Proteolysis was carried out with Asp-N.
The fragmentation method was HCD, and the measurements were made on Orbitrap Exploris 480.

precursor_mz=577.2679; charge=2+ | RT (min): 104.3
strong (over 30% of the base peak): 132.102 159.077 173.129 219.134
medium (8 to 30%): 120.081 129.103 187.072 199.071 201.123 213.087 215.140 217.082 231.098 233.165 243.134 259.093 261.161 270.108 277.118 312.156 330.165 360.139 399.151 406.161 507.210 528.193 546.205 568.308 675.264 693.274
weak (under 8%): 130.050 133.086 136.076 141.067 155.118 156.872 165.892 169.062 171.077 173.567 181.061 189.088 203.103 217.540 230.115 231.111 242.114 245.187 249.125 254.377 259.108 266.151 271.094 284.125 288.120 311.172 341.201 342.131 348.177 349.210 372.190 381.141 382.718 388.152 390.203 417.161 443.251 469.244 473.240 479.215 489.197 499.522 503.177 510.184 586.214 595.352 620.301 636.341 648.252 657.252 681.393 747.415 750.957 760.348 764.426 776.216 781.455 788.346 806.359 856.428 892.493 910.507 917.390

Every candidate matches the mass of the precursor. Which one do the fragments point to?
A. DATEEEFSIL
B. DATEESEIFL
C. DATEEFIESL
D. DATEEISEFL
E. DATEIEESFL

The answer is C.

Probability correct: 99%
What each peak is:
120.081  F immonium
132.102  y1
159.077  a2
169.062  b2-H2O
187.072  b2
189.088  internal ES-CO
199.071  internal ES-H2O
201.123  y2-H2O
203.103  internal TE-CO
213.087  internal TE-H2O
215.140  internal IE-CO
217.082  internal ES
219.134  y2
231.098  internal TE
233.165  internal FI-CO
243.134  internal IE
249.125  internal EF-CO
259.093  internal EE
259.108  internal EF-H2O
261.161  internal FI
270.108  b3-H2O
277.118  internal EF
288.120  b3
330.165  y3-H2O
342.131  internal TEE-H2O
348.177  y3
360.139  internal TEE
372.190  internal EFI-H2O
388.152  internal EEF-H2O
390.203  internal EFI
399.151  b4-H2O
406.161  internal EEF
417.161  b4
443.251  y4-H2O
507.210  internal TEEF
528.193  b5-H2O
546.205  b5
675.264  b6-H2O
693.274  b6
788.346  b7-H2O
806.359  b7
917.390  b8-H2O